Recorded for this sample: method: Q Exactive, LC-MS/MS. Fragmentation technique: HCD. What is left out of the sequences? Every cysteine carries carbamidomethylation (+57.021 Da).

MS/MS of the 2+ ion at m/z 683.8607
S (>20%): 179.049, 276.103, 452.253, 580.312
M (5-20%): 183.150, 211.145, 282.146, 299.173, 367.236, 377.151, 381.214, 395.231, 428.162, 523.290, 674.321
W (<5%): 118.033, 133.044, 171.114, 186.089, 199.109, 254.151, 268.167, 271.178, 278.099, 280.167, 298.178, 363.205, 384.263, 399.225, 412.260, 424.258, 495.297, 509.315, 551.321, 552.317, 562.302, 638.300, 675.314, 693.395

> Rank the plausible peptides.
1. (-17.03)-QAVLGAGLPISTPC 99%

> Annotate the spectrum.
133.044  immonium C(cam)
171.114  internal AV
179.049  y(1)
183.150  internal LP-CO
186.089  internal GAG
199.109  internal TP
211.145  internal LP
254.151  a(3)
268.167  internal GLP
276.103  y(2)
280.167  internal PIS-H2O
282.146  b(3)
298.178  internal PIS
299.173  internal LGAG
367.236  a(4)
377.151  y(3)
395.231  b(4)
399.225  internal PIST
424.258  a(5)
452.253  b(5)
495.297  a(6)
523.290  b(6)
552.317  a(7)
562.302  b(7)-H2O
580.312  b(7)
674.321  y(6)
693.395  b(8)

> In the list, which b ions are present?
b3, b4, b5, b6, b7 and b8.

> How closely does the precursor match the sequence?
Since the calculated m/z is 683.8554, the error works out to +7.8 ppm.